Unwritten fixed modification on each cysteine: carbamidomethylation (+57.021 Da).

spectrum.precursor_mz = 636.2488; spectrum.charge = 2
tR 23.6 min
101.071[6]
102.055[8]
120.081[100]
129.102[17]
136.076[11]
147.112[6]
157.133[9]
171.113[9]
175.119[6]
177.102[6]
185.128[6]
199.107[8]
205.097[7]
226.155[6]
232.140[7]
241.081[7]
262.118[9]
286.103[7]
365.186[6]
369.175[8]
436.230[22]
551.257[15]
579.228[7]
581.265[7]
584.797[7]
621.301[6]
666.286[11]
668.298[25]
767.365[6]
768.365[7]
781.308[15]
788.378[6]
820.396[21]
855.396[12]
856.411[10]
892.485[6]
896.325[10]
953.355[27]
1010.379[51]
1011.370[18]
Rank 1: GGFGGDDDDGFGR
Estimated probability: 0.99
Lower-ranked matches: none found
Modified residues: none; Formula: C52H70N16O22; Theoretical neutral mass: 1270.4851 Da; Mass error: -1.6 ppm; Bond coverage: 9 of 12; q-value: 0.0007; Protein's organism: Nezara viridula
Interpreted peaks: F immonium 120.08; y10 1010.38; y9 953.36; y4 436.23; y5 551.26; y7 781.31; y6 666.29; b3 262.12; y2 232.14; internal GF 205.10; y11++ 579.23; y1 175.12; internal GF-CO 177.10
Apparently also in the isolation window: EEGVSFAGQSMK, 2+, precursor 635.29. Ions: y1 147.11; y3 365.19; y6 621.30; y7 768.37; y8 855.40

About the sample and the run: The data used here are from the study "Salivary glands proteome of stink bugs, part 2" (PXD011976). Species sampled: Nezara viridula. The sample: material: salivary glands; sex and stage: mature female; extract: soluble protein extract, trypsin digest. The enzyme used for digestion was trypsin. Acquired on Q Exactive Plus.